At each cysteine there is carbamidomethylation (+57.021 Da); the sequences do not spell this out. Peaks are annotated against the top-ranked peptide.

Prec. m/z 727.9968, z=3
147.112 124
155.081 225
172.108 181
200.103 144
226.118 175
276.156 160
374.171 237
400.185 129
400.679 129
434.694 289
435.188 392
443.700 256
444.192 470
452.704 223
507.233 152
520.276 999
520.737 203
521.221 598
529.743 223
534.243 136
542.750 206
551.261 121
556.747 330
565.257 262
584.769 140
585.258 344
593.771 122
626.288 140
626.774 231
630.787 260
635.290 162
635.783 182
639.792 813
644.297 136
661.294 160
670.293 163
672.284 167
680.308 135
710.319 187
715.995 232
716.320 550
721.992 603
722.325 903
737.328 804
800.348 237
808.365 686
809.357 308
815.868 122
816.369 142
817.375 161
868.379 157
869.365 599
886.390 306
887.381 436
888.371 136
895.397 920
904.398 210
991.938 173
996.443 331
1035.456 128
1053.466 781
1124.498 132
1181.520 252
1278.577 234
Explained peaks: y1 at 147.112 | y2 at 276.156 | y4 at 520.276 | y5 at 680.308 | y6 at 737.328 | y7 at 808.365 | y8 at 895.397 | y9 at 996.443 | y10 at 1053.466 | y11 at 1124.498 | y12 at 1181.520 | y13 at 1278.577 | y13^2+ at 639.792 | y17^2+ at 815.868 | y20^2+ at 991.938 | b2 at 200.103 | b8 at 817.375 | b9 at 904.398 | b9^2+ at 452.704 | b11^2+ at 529.743 | b12^2+ at 565.257 | b13^2+ at 593.771 | b14^2+ at 644.297 | y10-H2O at 1035.456 | y13-H2O^2+ at 630.787 | y15-NH3^2+ at 710.319 | b5-H2O at 534.243 | b6-NH3 at 672.284 | b8-NH3 at 800.348 | b8-H2O^2+ at 400.185 | b8-NH3^2+ at 400.679 | b9-H2O at 886.390 | b9-NH3 at 887.381 | b9-H2O^2+ at 443.700 | b9-NH3^2+ at 444.192 | b11-H2O^2+ at 520.737 | b11-NH3^2+ at 521.221 | b12-NH3^2+ at 556.747 | b13-H2O^2+ at 584.769 | b13-NH3^2+ at 585.258 | b14-H2O^2+ at 635.290 | b14-NH3^2+ at 635.783 | a2 at 172.108 | parent-H2O^3+ at 721.992 | parent-NH3^3+ at 722.325 | internal PG at 155.081 | internal PGA at 226.118 | internal PFE at 374.171 | y7 13C at 809.357 | y17^2+ 13C at 816.369 | b9-NH3 13C at 888.371
Peptide call: QASQHHGASPGAGTSAGCPFEK
Conf.: 99%
PTMs: only the fixed ones | Precursor error: +1.3 ppm | Explained intensity: 82% | Backbone bonds with an ion: 15 of 21 | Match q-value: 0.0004 | Residues the ladder does not order: Q1-A2, S3-H5, H6-A8, P19-F20

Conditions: These are HCD spectra acquired on Orbitrap Fusion ETD. Sample: chemically synthesised peptides.